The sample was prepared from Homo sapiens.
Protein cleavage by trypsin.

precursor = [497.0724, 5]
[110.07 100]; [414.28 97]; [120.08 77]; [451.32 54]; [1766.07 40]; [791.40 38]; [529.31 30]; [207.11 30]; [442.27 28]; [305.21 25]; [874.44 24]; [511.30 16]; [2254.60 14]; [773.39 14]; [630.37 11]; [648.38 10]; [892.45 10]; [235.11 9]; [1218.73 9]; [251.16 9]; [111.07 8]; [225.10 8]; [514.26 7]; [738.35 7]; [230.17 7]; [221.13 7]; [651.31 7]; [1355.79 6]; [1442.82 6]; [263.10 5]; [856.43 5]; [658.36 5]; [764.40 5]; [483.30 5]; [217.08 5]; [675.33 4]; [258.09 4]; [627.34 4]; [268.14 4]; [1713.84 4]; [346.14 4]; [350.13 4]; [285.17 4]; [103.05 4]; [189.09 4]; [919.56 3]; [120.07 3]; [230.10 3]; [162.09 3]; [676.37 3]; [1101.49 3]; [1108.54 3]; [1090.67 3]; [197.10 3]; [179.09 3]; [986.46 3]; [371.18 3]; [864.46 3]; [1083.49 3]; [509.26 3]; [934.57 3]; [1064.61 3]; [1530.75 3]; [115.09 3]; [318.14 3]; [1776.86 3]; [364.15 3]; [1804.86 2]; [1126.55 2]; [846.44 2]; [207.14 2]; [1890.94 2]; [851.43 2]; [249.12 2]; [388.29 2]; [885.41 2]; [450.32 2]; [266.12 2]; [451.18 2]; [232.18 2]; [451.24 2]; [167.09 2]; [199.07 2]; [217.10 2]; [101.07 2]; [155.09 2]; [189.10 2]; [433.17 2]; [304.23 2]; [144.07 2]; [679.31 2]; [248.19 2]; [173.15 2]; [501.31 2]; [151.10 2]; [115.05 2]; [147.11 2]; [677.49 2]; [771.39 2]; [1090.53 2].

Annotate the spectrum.
451.32 (y1 +K[+304.2071]), 677.49 (y3 +LL), 934.57 (y5 +PC[+57.0215]), 1090.67 (y6 +R), 1218.73 (y7 +Q), 1355.79 (y8 +H), 1442.82 (y9 +S), 442.27 (b1 +[+304.2071]-H), 529.31 (b2 +S), 676.37 (b3 +F), 791.40 (b4 +D), 892.45 (b5 +T), 1126.55 (b7 +FS), 1804.86 (b12), 511.30 (b2-H2O), 658.36 (b3-H2O), 773.39 (b4-H2O), 874.44 (b5-H2O), 1108.54 (b7-H2O), 1530.75 (b10-NH3), 414.28 (a1), 501.31 (a2), 648.38 (a3), 864.46 (a5), 1776.86 (a12), 189.09 (int DT-CO), 197.10 (int SH-CO), 199.07 (int DT-H2O), 207.11 (int SF-CO), 217.08 (int DT), 217.10 (int SF-H2O), 221.13 (int TF-CO), 225.10 (int SH), 230.10 (int PC[+57.0215]-CO), 235.11 (int SF), 249.12 (int TF), 258.09 (int PC[+57.0215]), 263.10 (int FD), 266.12 (int HQ), 285.17 (int QR), 346.14 (int FDT-H2O), 350.13 (int SFD), 364.15 (int FDT), 371.18 (int PC[+57.0215]L), 451.18 (int SFDT), 509.26 (int SHQR), 101.07 (imm Q), 110.07 (imm H), 120.08 (imm F), 305.21 (cleaved tag)

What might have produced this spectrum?
[+304.2071]-HSFDTFSHQRPC[+57.0215]LLK[+304.2071]
Probability correct: 0.99

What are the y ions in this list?
y1, y3, y5, y6, y7, y8 and y9.

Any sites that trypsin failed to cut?
Missed sites: 0.

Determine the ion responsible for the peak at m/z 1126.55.
You are looking at b7 at m/z 1126.55, which corresponds to the first 7 residues (HSFDTFS), charge 1+.